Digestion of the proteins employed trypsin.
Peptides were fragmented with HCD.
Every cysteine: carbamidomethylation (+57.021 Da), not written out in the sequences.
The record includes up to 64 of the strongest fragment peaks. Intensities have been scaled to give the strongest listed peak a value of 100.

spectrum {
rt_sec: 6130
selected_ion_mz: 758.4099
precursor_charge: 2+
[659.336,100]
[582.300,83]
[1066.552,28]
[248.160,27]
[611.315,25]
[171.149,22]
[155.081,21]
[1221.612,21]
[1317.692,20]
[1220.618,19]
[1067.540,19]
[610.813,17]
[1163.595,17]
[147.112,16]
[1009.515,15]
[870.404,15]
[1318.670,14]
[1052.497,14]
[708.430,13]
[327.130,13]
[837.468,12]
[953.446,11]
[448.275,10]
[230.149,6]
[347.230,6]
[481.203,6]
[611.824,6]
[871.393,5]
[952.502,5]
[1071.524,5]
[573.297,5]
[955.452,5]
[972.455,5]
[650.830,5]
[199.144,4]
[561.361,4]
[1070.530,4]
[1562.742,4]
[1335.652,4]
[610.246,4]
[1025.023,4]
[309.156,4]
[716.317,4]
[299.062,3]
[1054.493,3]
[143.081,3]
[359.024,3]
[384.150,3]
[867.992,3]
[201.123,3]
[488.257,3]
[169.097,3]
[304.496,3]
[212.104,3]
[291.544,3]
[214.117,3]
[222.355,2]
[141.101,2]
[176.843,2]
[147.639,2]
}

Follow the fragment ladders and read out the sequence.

The precursor m/z of 758.4099 at charge 2+ translates to a neutral mass of 1514.805 Da.

From the C-terminus, the y series, with water plus one proton (19.018) as its origin:
y1 147.112: +128.094 = K
y2 248.160: +101.048 = T
y3 347.230: +99.070 = V
y4 448.275: +101.045 = T
y5 561.361: +113.086 = L/I
y6 708.430: +147.069 = F
y7 837.468: +129.038 = E
y8 952.502: +115.034 = D
y9 1009.515: +57.013 = G
y10 1066.552: +57.037 = G
y11 1163.595: +97.043 = P
y12 1220.618: +57.023 = G
MH+ - last y ion: 295.19 = an unread stretch

b fragments, read from the N-terminus, starting with one proton (1.007):
b2 199.144: +198.137 = perhaps V + V
b? 955.452: +756.308 = an unread stretch

The complement of y 1220.618 lies 97.06 from b 199.144: P

Together the steps give (198.137 Da)PGPGGDEFLTVTK, with each open stretch written as its mass. Read L as L or I.

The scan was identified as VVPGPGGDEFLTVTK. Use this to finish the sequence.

The gap of 198.137 is VV, calculated 198.137.
The whole peptide comes to 1514.798 Da, against 1514.805 measured.

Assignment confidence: almost certain, 99%
Peak labels: 147.112 (y1) | 155.081 (internal PG) | 171.149 (a2) | 199.144 (b2) | 201.123 (internal TV) | 212.104 (internal GPG) | 230.149 (y2-H2O) | 248.160 (y2) | 309.156 (internal PGPG) | 327.130 (internal PGGD) | 347.230 (y3) | 448.275 (y4) | 481.203 (internal PGPGGD) | 561.361 (y5) | 573.297 (y11-H2O^2) | 582.300 (y11^2) | 610.813 (y12^2) | 611.315 (y12^2 iso1) | 650.830 (y13-NH3^2) | 659.336 (y13^2) | 708.430 (y6) | 837.468 (y7) | 952.502 (y8) | 955.452 (b10) | 1009.515 (y9) | 1066.552 (y10) | 1163.595 (y11) | 1220.618 (y12) | 1221.612 (y12 iso1)